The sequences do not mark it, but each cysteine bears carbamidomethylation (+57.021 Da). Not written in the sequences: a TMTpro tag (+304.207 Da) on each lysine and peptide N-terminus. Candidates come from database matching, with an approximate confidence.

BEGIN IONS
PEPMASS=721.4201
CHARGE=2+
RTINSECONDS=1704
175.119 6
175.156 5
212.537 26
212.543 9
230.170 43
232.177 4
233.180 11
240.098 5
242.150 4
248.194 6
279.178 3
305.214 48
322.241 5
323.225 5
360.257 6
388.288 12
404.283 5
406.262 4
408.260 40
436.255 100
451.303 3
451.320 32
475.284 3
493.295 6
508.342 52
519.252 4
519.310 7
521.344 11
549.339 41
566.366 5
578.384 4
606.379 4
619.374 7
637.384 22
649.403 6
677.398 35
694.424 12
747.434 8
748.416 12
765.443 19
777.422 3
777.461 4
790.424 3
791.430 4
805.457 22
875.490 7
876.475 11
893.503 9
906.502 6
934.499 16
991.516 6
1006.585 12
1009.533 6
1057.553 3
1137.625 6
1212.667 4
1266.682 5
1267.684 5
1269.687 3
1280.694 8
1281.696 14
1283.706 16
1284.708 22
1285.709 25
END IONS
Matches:
- MLQQEGK (confidence 99%)
Modified residues: only the fixed ones | Calculated mass: 1440.8256 Da | Mass error: +0.0 ppm | From protein: Pyrroline-5-carboxylate reductase 3 (Pycr3, Q5PQJ6) | Taxon: Rattus norvegicus | Order not fixed by the main ion series: none
Explained peaks:
242.150: LQ internal
305.214: tag ion
408.260: a1
436.255: b1
451.320: y1
508.342: y2
521.344: a2
549.339: b2
619.374: y3-18
637.384: y3
649.403: a3
677.398: b3
747.434: y4-18
748.416: y4-17
765.443: y4
777.461: a4
805.457: b4
875.490: y5-18
876.475: y5-17
893.503: y5
906.502: a5
934.499: b5
991.516: b6
1006.585: y6

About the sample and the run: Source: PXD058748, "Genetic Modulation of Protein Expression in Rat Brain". Derived from Rattus norvegicus. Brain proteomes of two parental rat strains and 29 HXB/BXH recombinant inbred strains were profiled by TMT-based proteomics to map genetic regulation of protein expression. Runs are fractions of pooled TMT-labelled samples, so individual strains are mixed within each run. Conditions of this sample: material: whole brain. Digestion was done with trypsin. Measured on Orbitrap Fusion (HCD).